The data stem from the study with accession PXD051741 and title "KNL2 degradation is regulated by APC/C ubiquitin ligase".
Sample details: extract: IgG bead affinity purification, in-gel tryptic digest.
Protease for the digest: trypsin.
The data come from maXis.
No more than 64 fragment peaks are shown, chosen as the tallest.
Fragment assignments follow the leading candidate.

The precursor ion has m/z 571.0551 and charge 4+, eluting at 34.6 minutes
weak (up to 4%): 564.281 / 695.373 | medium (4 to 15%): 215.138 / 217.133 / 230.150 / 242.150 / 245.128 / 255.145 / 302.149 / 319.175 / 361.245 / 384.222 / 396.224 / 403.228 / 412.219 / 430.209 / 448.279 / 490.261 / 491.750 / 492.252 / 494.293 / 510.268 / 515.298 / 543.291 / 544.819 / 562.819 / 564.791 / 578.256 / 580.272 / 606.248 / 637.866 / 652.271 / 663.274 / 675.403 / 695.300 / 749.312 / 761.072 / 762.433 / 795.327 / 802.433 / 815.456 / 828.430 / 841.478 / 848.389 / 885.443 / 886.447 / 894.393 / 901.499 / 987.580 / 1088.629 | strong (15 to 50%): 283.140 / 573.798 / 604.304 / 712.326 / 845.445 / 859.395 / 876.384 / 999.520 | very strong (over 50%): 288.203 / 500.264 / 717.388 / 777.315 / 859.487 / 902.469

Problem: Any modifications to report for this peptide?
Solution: No, there is none to report.

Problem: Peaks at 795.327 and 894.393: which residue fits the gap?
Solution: Between the peaks lies a gap of 99.066, matching valine (V), for which the residue mass is 99.068.

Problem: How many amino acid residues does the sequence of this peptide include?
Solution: Length: 21 residues.

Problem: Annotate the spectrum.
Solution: 361.245 is y3 | 448.279 is y4 | 675.403 is y6 | 762.433 is y7 | 859.487 is y8 | 987.580 is y9 | 494.293 is y9 2+ | 1088.629 is y10 | 544.819 is y10 2+ | 637.866 is y12 2+ | 795.327 is b7 | 894.393 is b8 | 841.478 is y8-H2O | 606.248 is b5-H2O | 663.274 is b6-H2O | 777.315 is b7-H2O | 876.384 is b8-H2O | 215.138 is a2 | 761.072 is precursor 3+ | 384.222 is internal GNVI | 412.219 is internal PSNL

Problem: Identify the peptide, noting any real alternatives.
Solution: EIDEHGNVISVTKPSNLSTLK
Certainty: secure, 99%

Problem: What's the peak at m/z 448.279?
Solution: m/z 448.279: y4, the last 4 residues (STLK), charge 1+.